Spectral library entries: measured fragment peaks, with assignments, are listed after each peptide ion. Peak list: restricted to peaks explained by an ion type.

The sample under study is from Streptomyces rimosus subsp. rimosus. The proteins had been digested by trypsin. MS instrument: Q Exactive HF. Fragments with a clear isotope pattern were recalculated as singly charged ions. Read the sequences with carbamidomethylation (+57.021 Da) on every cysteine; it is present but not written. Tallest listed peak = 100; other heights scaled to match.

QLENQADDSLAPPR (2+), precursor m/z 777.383
[175.120,59] <y1>
[214.155,35] <a2>
[224.140,18] <b2-18>
[242.150,16] <b2>
[352.199,15] <y3-17>
[369.226,100] <y3>
[371.193,19] <b3>
[440.264,22] <y4>
[596.272,18] <b5-17>
[640.377,16] <y6>
[755.402,17] <y7>
[870.427,36] <y8>
[941.467,70] <y9>
[1183.590,14] <y11>
[1312.614,35] <y12>
Certainty: 0.99

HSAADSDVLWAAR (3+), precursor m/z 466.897
[110.072,100] <Imm-H>
[158.093,12] <y1-17>
[159.092,22] <Imm-W>
[175.120,63] <y1>
[225.099,18] <b2>
[317.194,31] <y3>
[503.274,88] <y4>
[616.360,43] <y5>
[684.260,58] <b7>
[783.327,23] <b8>
Certainty: 0.99

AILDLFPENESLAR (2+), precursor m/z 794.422
[120.081,14] <Imm-F>
[157.134,19] <a2>
[175.119,18] <y1>
[185.129,20] <b2>
[201.124,5] <int. SL>
[229.118,6] <int. LD>
[342.204,11] <int. ILD>
[413.241,21] <b4>
[689.361,7] <y6>
[915.455,100] <y8>
[1062.524,39] <y9>
[1175.601,11] <y10>
[1290.640,13] <y11>
Certainty: 0.99